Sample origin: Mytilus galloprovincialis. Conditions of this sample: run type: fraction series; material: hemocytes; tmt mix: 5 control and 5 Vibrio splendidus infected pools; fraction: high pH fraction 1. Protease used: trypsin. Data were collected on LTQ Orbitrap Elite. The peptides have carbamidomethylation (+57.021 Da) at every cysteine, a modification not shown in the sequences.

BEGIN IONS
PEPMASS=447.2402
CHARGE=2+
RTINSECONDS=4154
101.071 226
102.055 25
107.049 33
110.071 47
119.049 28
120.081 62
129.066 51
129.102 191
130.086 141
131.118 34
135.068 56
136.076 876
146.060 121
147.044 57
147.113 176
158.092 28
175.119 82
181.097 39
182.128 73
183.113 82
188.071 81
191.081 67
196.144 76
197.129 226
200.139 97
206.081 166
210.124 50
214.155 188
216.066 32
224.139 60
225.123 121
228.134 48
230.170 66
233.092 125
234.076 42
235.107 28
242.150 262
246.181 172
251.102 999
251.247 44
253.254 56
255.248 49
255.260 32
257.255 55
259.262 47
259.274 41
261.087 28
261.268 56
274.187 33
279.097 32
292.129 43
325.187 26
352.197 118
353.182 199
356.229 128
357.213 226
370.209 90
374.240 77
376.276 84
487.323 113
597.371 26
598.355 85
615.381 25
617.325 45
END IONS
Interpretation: DYQIQVK
How sure: fair
Other candidates: DYQLQVK (speculative)
These differ only by I and L, which have the same mass.
Observed mass: 892.466 Da
Annotated peaks for the first candidate: 101.071 -> Imm-Q, 129.102 -> y1-H2O+, 130.086 -> y1-NH3+, 136.076 -> Imm-Y, 147.113 -> y1+, 200.139 -> int QV-CO, 214.155 -> int QI-CO, 228.134 -> int QV, 242.150 -> int QI, 246.181 -> y2+, 251.102 -> a2+, 261.087 -> b2-H2O+, 279.097 -> b2+, 292.129 -> int YQ, 356.229 -> y3-H2O+, 357.213 -> y3-NH3+, 370.209 -> int QIQ, 374.240 -> y3+, 487.323 -> y4+, 598.355 -> y5-NH3+, 615.381 -> y5+